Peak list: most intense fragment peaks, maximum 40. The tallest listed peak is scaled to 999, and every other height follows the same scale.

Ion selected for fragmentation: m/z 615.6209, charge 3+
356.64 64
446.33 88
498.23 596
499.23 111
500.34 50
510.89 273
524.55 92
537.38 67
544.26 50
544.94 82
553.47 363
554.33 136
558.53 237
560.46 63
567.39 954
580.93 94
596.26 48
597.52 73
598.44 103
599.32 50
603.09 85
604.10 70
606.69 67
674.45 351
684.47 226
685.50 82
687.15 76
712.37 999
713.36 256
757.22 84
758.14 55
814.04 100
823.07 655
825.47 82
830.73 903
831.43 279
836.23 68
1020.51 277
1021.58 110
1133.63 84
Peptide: SIGKQDFDEIVDYC[Carbamidomethyl]R
Match probability: 90%
Chemical formula: C79H121N21O28S
Calculated mass: 1843.8411 Da
Error: -0.1 ppm
Matched intensity: 63%
Protein's organism: Staphylococcus aureus
Identified fragments:
356.64 64 y5++
446.33 88 b8++
498.23 596 y3
499.23 111 y3 isotope
500.34 50 unassigned
510.89 273 b9++
524.55 92 unassigned
537.38 67 unassigned
544.26 50 unassigned
544.94 82 unassigned
553.47 363 unassigned
554.33 136 unassigned
558.53 237 b10-H2O++
560.46 63 unassigned
567.39 954 b10++
580.93 94 unassigned
596.26 48 y4-NH3
597.52 73 unassigned
598.44 103 unassigned
599.32 50 unassigned
603.09 85 unassigned
604.10 70 unassigned
606.69 67 unassigned
674.45 351 b12++
684.47 226 unassigned
685.50 82 unassigned
687.15 76 unassigned
712.37 999 y5
713.36 256 y5 isotope
757.22 84 unassigned
758.14 55 unassigned
814.04 100 y13-H2O++
823.07 655 y13++
825.47 82 y6
830.73 903 unassigned
831.43 279 unassigned
836.23 68 b14++
1020.51 277 b9
1021.58 110 b9 isotope
1133.63 84 b10

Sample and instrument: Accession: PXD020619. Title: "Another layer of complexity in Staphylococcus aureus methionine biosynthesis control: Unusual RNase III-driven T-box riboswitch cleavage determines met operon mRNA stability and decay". organism=Staphylococcus aureus subsp. aureus str. Newman. The study examines how a T-box riboswitch and RNase III/RNase J-mediated RNA decay control the methionine biosynthesis operon metICFE-mdh in Staphylococcus aureus. For proteomics, bacteria grown in chemically defined medium without methionine were given methionine and sampled over time, both for label-free protein quantification and for protein half-life determination by a SILAC-style heavy/light arginine and lysine medium switch. The protease used was trypsin. The data were collected using CID fragmentation. Fragments were measured at unit resolution, so match them within 0.5 m/z.